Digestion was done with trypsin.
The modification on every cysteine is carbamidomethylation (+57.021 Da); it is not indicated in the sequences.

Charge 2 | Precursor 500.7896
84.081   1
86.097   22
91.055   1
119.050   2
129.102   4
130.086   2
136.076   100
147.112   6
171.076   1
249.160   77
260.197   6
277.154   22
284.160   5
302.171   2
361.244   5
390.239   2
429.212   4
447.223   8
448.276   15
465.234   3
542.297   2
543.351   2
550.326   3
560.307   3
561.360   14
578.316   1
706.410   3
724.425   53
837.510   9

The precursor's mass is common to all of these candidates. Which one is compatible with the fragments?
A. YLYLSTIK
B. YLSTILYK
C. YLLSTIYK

A, that is, YLYLSTIK.

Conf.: confident, 99%
Explained peaks:
imm K-NH3	84.081
imm L/I	86.097
y1-H2O	129.102
y1-NH3	130.086
imm Y	136.076
y1	147.112
a2	249.160
y2	260.197
b2	277.154
int LST-H2O	284.160
int LST	302.171
y3	361.244
int LYL	390.239
y4	448.276
int YLST	465.234
y5-H2O	543.351
y5	561.360
y6-H2O	706.410
y6	724.425
y7	837.510